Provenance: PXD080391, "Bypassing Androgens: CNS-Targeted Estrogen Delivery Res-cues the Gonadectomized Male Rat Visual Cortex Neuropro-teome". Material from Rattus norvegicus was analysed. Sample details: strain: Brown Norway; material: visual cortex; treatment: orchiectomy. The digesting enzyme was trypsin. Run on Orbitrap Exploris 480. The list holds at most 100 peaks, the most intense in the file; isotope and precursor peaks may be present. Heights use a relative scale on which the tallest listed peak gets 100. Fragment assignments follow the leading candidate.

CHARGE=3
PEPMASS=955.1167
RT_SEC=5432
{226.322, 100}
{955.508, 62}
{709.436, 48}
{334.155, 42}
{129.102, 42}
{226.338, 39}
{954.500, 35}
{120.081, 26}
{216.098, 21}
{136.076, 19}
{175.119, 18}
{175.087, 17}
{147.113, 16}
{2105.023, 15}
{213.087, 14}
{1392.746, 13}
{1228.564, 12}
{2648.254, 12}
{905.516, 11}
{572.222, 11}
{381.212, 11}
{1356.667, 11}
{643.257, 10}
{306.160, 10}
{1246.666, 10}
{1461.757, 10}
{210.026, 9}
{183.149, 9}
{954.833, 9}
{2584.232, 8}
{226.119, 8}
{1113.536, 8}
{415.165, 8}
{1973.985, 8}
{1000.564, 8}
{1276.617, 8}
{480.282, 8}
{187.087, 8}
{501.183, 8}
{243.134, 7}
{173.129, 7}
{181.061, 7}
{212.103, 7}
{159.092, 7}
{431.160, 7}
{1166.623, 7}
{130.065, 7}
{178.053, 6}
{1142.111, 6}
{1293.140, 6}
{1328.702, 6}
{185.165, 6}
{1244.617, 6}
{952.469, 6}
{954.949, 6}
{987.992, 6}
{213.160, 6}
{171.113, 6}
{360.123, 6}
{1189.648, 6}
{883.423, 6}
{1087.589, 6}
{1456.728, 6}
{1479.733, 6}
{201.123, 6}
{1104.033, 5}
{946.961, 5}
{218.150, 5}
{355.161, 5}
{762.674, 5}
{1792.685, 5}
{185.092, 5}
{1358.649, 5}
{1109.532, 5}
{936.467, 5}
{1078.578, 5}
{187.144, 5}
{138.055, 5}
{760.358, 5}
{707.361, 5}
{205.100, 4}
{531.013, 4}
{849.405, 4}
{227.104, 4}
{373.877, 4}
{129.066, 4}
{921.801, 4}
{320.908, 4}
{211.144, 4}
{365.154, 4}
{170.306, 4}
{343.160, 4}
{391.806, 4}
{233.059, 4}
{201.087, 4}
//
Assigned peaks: 175.119 y1, 709.436 y6, 1113.536 y9, 1228.564 y10, 1356.667 y11, 1973.985 y17, 2105.023 y18, 2648.254 y23, 883.423 y23 3+, 216.098 b2, 360.123 internal PDM[Oxidation], 431.160 internal PDM[Oxidation]A, 120.081 F immonium
Possible identities:
* SQPDM[Oxidation]AIMAVNSFVKDC[Carbamidomethyl]EDPNPLIR [75%]
* SQPDMAIM[Oxidation]AVNSFVKDC[Carbamidomethyl]EDPNPLIR [15%]
Observed mass: 2862.328 Da